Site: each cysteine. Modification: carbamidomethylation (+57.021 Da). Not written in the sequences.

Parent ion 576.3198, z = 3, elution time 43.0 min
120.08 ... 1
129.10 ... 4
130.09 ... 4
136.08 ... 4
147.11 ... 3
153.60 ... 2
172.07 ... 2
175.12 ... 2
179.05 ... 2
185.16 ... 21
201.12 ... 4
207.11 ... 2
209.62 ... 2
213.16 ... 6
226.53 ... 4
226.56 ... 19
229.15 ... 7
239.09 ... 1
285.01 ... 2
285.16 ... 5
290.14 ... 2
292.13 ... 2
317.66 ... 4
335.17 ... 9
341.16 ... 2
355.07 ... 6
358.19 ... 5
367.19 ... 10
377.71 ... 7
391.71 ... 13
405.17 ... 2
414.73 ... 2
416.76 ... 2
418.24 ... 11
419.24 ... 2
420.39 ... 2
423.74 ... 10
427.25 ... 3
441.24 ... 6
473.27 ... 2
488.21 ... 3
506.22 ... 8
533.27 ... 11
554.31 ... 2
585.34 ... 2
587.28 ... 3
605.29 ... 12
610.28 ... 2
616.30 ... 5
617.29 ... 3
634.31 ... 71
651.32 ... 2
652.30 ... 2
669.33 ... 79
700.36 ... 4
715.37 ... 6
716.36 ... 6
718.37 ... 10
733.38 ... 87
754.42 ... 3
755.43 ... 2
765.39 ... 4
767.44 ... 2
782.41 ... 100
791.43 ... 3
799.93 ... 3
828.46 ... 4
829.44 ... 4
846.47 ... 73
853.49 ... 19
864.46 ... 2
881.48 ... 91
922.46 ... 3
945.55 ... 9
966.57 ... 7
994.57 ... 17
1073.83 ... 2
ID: NSRPVDLVIVTDRDK
Reliability: 99%
Lower-ranked matches: none found
Chemical formula: C73H127N23O25
Calculated mass: 1725.9373 Da
Error: +0.1 ppm
Cleavages seen: 10 of 14
From protein: Nitroreductase (CBS1_09875, A0ABX5QUY7)
Location: 41-55
Species: Fervidobacterium changbaicum
Matched peaks: 129.10 (y1-H2O) | 130.09 (y1-NH3) | 147.11 (y1) | 185.16 (internal LV-CO) | 201.12 (internal VT) | 209.62 (y3++) | 213.16 (internal LV) | 317.66 (y5++) | 335.17 (b6++) | 341.16 (b3-NH3) | 358.19 (b3) | 367.19 (y6++) | 391.71 (b7++) | 414.73 (y7-H2O++) | 418.24 (y3) | 423.74 (y7++) | 427.25 (internal VDLV) | 441.24 (b8++) | 473.27 (y8++) | 488.21 (internal TDRD) | 533.27 (y4) | 554.31 (b5) | 616.30 (y5-H2O) | 617.29 (y5-NH3) | 634.31 (y5) | 651.32 (b6-H2O) | 652.30 (b6-NH3) | 669.33 (b6) | 715.37 (y6-H2O) | 716.36 (y6-NH3) | 733.38 (y6) | 754.42 (a7) | 765.39 (b7-NH3) | 782.41 (b7) | 828.46 (y7-H2O) | 829.44 (y7-NH3) | 846.47 (y7) | 853.49 (a8) | 864.46 (b8-NH3) | 881.48 (b8) | 966.57 (a9) | 994.57 (b9)

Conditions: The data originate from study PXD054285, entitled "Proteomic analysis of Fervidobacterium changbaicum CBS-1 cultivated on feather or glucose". Source organism: Fervidobacterium changbaicum. Experimental condition: strain: CBS-1; genome: CP026721. The peptides come from proteins digested with trypsin. The peptides were measured on Orbitrap Exploris 480.